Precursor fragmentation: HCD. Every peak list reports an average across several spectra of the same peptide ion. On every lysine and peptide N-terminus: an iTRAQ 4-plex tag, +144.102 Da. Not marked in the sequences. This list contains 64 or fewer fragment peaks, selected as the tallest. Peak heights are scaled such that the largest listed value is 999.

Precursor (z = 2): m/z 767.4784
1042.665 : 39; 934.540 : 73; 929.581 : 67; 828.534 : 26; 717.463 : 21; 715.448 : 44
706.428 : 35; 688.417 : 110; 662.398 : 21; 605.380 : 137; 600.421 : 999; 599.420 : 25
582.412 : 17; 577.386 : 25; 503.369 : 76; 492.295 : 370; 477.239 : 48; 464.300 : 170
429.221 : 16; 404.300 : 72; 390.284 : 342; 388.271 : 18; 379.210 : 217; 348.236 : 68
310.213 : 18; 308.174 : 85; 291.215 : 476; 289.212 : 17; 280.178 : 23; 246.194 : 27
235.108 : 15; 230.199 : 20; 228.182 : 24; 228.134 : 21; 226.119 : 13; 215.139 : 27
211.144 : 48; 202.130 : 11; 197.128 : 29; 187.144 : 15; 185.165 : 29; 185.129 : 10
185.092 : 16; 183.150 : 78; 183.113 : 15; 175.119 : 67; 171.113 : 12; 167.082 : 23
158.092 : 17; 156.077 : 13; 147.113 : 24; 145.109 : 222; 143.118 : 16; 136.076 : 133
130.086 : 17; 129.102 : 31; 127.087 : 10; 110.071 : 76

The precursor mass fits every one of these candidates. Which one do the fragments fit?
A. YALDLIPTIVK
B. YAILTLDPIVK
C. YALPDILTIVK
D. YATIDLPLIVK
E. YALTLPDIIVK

(B)
Looking at matched b and y ions, we get 7 for A, 14 for B, 7 for C, 5 for D and 9 for E.

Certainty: confident
Peak labels: y1 +K at 291.215, y2 +V at 390.284, y3 +I at 503.369, y4 +P at 600.421, y5 +D at 715.448, y6 +L at 828.534, y7 +T at 929.581, y8 +L at 1042.665, b1 +Y at 308.174, b2 +A at 379.210, b3 +I at 492.295, b4 +L at 605.380, b5 +T at 706.428, b7 +LD at 934.540, y4-H2O at 582.412, b5-H2O at 688.417, a1 at 280.178, a3 at 464.300, a4 at 577.386, int(PI-CO) at 183.150, int(AI) at 185.129, int(LT-CO) at 187.144, int(LT-H2O) at 197.128, int(PI) at 211.144, int(LT) at 215.139, int(PIV) at 310.213, immonium Y at 136.076, cleaved tag at 145.109